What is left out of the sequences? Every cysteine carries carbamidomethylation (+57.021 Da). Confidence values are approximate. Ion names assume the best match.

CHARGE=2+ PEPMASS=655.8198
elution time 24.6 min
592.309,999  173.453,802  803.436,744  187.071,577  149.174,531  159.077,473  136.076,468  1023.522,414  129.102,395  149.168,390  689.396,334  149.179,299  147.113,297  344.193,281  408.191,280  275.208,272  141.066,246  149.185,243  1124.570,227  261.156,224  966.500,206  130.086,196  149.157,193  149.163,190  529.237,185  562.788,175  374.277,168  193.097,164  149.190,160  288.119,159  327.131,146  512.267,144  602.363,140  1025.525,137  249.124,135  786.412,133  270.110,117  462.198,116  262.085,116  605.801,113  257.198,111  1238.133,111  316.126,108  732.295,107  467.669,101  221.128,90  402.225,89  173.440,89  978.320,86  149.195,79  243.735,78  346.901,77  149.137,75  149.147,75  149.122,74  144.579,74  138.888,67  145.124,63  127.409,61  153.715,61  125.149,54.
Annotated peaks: 147.11 -> y1 +K | 275.21 -> y2 +K | 374.28 -> y3 +V | 602.36 -> y5 +NN | 689.40 -> y6 +S | 803.44 -> y7 +N | 402.23 -> y7²⁺ | 966.50 -> y8 +Y | 1023.52 -> y9 +G | 512.27 -> y9²⁺ | 1124.57 -> y10 +T | 562.79 -> y10²⁺ | 187.07 -> b2 +GE | 288.12 -> b3 +T | 129.10 -> y1-H2O | 130.09 -> y1-NH3 | 257.20 -> y2-H2O | 786.41 -> y7-NH3 | 270.11 -> b3-H2O | 327.13 -> b4-H2O | 159.08 -> a2 | 316.13 -> internal-NSN | 136.08 -> Imm-Y
Best match: GETGYNSNNVKK (99%)
Formula: C54H87N17O21 | Monoisotopic mass: 1309.6262 Da | Precursor mass error: -0.9 ppm | Intensity explained: 46% | Backbone bonds with an ion: 9 of 11 | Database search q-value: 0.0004 | Protein: Autotransporter beta-domain protein (HMPREF0397_0488, D5RBA3) | Position in protein: 594-605 | Protein's organism: Fusobacterium nucleatum | Neutral mass: 1309.625 Da

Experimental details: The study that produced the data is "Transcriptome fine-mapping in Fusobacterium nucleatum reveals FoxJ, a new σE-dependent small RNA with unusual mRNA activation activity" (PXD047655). Origin (species): Fusobacterium nucleatum subsp. nucleatum ATCC 23726. The digesting enzyme was trypsin. MS instrument: Orbitrap Fusion | fragmentation: HCD.